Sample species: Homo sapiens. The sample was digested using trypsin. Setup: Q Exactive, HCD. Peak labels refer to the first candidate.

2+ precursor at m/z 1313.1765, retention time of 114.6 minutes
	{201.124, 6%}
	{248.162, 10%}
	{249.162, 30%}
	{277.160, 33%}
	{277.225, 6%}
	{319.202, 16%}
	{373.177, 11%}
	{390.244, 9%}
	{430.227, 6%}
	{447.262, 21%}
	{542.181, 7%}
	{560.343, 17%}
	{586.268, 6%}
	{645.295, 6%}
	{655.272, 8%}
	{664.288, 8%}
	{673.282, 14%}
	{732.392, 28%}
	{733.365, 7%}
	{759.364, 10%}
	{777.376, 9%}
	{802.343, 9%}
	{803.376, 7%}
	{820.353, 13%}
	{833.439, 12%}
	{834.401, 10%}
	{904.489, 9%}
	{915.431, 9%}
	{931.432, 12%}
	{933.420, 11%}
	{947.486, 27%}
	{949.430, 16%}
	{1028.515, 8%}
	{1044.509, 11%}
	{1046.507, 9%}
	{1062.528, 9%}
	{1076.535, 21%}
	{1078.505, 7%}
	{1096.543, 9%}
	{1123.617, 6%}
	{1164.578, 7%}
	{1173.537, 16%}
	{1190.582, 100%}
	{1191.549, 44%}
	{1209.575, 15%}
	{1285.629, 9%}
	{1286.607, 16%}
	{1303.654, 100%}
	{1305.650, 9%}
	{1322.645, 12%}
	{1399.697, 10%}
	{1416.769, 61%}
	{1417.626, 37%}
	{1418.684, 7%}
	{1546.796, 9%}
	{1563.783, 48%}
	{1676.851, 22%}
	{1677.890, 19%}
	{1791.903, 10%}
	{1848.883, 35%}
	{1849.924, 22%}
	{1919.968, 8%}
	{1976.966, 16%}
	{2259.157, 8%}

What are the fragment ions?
{"248.162": "y2", "319.202": "y3", "447.262": "y4", "560.343": "y5", "732.392": "y7", "833.439": "y8", "947.486": "y9", "1076.535": "y10", "1190.582": "y11", "1303.654": "y12", "1563.783": "y14", "1791.903": "y16", "1919.968": "y18", "1976.966": "y19", "1046.507": "y20++", "277.160": "b2", "390.244": "b3", "777.376": "b8", "834.401": "b9", "949.430": "b10", "1062.528": "b11", "1209.575": "b12", "1322.645": "b13", "430.227": "y4-NH3", "1173.537": "y11-NH3", "1285.629": "y12-H2O", "1286.607": "y12-NH3", "1399.697": "y13-NH3", "1546.796": "y14-NH3", "759.364": "b8-H2O", "931.432": "b10-H2O", "1044.509": "b11-H2O", "1191.549": "b12-H2O", "249.162": "a2", "201.124": "int LS"}

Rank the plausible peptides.
YILSGDGAGDLFIINENTGDIQATK (0.99)

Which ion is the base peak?
The ion y11 accounts for m/z 1190.582: the last 11 residues (NENTGDIQATK), charge 1+.

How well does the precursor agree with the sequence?
Calculated m/z 1313.1558 implies an error of +15.8 ppm.

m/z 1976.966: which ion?
The ion observed at m/z 1976.966 is y19. It represents the last 19 residues (GAGDLFIINENTGDIQATK), charge 1+.

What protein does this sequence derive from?
Cadherin-6 (CDH6, P55285), residues 90 to 114.